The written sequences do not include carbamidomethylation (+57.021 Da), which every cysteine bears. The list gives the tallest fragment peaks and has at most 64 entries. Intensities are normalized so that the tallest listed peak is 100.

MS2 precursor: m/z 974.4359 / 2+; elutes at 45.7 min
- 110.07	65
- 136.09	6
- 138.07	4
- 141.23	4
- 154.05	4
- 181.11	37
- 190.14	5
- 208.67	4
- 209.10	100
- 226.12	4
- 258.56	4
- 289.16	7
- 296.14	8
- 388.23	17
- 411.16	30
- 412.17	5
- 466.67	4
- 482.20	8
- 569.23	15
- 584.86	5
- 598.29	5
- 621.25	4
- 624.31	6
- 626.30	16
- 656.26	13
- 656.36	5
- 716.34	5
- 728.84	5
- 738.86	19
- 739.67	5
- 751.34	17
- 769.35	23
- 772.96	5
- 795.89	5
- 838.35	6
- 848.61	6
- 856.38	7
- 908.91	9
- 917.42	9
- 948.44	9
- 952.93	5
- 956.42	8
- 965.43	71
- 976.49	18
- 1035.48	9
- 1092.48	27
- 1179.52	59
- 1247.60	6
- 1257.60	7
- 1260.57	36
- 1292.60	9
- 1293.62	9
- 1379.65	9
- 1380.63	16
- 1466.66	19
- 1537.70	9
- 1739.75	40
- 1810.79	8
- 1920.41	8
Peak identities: 289.16 y2 +RN | 388.23 y3 +V | 948.44 y8 | 1035.48 y9 +S | 1092.48 y10 +G | 1179.52 y11 +S | 1292.60 y12 +I | 1379.65 y13 +S | 1466.66 y14 +S | 1537.70 y15 +A | 1739.75 y17 +SD | 1810.79 y18 +A | 209.10 b2 +HA | 296.14 b3 +S | 411.16 b4 +D | 482.20 b5 +A | 569.23 b6 +S | 656.26 b7 +S | 769.35 b8 +I | 856.38 b9 +S | 751.34 b8-H2O | 838.35 b9-H2O | 181.11 a2 | 965.43 precursor-H2O 2+ | 110.07 imm. H
Best hit: HASDASSISGSSNTEEVRN
Match probability: 99%
Theoretical neutral mass: 1946.8566 Da; Explained intensity: 70%; Backbone bonds with an ion: 13 of 18; From protein: Zinc finger and BTB domain-containing protein 24 (ZBTB24, O43167); Species: Homo sapiens; Neutral mass: 1946.857 Da; Order taken from the database: S12-E16, R18-N19

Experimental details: The sample originates from Homo sapiens. The sample: material: cultured cells; method: SILAC triplex (light, medium, heavy), Q Exactive HCD DDA; mixed cell types: embryonic stem cells, embryonic stem cell-derived MSC, bone marrow-derived MSC; extract: nuclear protein fraction; fraction: 2. The spectra were recorded with HCD fragmentation.